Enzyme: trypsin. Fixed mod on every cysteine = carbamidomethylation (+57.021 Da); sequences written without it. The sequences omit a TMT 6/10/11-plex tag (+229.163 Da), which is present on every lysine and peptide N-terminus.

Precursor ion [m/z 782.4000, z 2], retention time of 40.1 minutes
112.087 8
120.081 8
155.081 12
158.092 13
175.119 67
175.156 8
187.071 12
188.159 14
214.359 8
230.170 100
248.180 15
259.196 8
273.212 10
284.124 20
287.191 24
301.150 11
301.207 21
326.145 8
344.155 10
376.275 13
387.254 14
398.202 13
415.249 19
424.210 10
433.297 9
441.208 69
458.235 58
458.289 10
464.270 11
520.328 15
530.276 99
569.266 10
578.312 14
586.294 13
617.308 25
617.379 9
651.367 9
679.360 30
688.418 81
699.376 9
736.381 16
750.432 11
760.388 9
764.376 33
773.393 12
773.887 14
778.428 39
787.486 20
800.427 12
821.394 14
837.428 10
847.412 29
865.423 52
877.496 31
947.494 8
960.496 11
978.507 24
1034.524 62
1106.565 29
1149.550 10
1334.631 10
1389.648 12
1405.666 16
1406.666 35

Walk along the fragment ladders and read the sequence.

Precursor (2+) at m/z 782.4000: neutral mass 1562.785 Da.

y series from the C-terminal end, starting value H2O + H+ (19.018):
y1 175.119: +156.101 = R
y? 458.235: +283.116 = a gap that may be P + W (this step gives no order)
y? 586.294: +128.059 = Q
y? 699.376: +113.082 = L/I
y? 800.427: +101.051 = T
y? 947.494: +147.067 = F
y? 1034.524: +87.030 = S
y? 1149.550: +115.026 = D
Step from the final y ion to the whole peptide (MH+): 414.24 = a gap that may be A + N, or G + Q, after taking off the terminal +229.16 (this step gives no order)

The b ladder begins at 1.007 (a proton) and is read from the N-terminus:
b1 287.191: +286.184 = G with the terminal +229.16
b2 415.249: +128.058 = Q
b3 530.276: +115.027 = D
b4 617.308: +87.032 = S
b5 764.376: +147.068 = F
b6 865.423: +101.047 = T
b7 978.507: +113.084 = L/I
b8 1106.565: +128.058 = Q

Partial sequence: GQDSFTLQ<gap 283.116>R. Mass does not tell L from I, so L stands for either.

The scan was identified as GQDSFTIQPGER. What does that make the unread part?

283.116 Da is PGE, whose residues add up to 283.117.
The whole peptide comes to 1562.789 Da, against 1562.785 measured.

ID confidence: 0.99
Marked peaks: Imm-R-NH3 (112.087), Imm-F (120.081), internal-PG (155.081), y1-NH3 (158.092), y1 (175.119), internal-GE (187.071), whole tag (230.170), a1 (259.196), internal-PGE (284.124), b1 (287.191), y3-NH3 (344.155), a2 (387.254), b2 (415.249), y4-NH3 (441.208), y4 (458.235), b3 (530.276), y5-NH3 (569.266), y5 (586.294), b4 (617.308), y6 (699.376), a5 (736.381), b5 (764.376), p-H2O(2+) (773.393), p-NH3(2+) (773.887), y7 (800.427), a6 (837.428), b6-H2O (847.412), b6 (865.423), y8 (947.494), b7-H2O (960.496), b7 (978.507), y9 (1034.524), b8 (1106.565), y10 (1149.550)
Apparently also in the isolation window: AYNTVVPASGK (2+), giving y1 (376.275), y2 (433.297), b2 (464.270), y3 (520.328), b3 (578.312), b4 (679.360), y5 (688.418), b5 (778.428), y6 (787.486), b6 (877.496)